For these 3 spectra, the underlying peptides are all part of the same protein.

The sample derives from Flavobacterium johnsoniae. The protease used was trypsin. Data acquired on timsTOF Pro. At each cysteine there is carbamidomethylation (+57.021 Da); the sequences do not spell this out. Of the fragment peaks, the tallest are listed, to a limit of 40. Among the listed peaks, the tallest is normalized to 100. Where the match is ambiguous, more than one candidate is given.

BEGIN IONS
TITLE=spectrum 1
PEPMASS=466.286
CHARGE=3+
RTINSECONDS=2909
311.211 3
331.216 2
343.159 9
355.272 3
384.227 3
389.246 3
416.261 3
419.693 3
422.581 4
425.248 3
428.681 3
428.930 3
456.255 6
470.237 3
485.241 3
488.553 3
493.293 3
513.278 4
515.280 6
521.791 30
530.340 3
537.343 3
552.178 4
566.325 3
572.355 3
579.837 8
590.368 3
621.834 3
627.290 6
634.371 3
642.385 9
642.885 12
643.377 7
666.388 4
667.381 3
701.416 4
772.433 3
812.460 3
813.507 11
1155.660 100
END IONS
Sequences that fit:
#1 IKLNDLQGALRR, probability 0.99
Peak assignments:
331.216: y2
572.355: y5
813.507: y7
521.791: y9(2+)
1155.660: y10
642.385: y11(2+)
355.272: b3
456.255: y8-NH3(2+)
513.278: y9-NH3(2+)
566.325: b5-H2O
343.159: internal-LND
642.885: y11(2+) iso1

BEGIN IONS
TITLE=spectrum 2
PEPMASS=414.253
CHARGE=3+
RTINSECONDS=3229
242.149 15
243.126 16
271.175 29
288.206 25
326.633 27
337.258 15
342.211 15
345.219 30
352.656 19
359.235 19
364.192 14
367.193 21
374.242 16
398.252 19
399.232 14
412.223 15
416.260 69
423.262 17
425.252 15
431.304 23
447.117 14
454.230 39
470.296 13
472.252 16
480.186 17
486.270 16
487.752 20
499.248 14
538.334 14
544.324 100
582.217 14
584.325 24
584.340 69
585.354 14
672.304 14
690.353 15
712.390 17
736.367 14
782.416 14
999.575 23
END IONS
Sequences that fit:
#1 IKLNDLQGALR, probability 0.99
Peak assignments:
288.206: y2
359.235: y3
416.260: y4
544.324: y5
999.575: y9
584.340: b5
271.175: y2-NH3
342.211: y3-NH3
398.252: y4-H2O
399.232: y4-NH3
337.258: b3-H2O
242.149: internal-LQ

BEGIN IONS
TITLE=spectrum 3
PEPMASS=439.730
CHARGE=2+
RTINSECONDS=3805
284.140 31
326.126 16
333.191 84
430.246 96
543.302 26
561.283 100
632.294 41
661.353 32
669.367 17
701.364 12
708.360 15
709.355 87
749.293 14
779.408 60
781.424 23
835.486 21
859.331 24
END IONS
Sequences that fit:
#1 VAFMPWK, probability 0.90
Peak assignments:
333.191: y2
430.246: y3
561.283: y4
708.360: y5
284.140: internal-PW

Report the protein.
DNA-directed RNA polymerase subunit beta (rpoB, A5FIJ3).

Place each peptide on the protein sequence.
VAFMPWK (767-773), IKLNDLQGALR (1003-1013), IKLNDLQGALRR (1003-1014).

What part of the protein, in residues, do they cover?
Covered residues: 19/1270 (1%).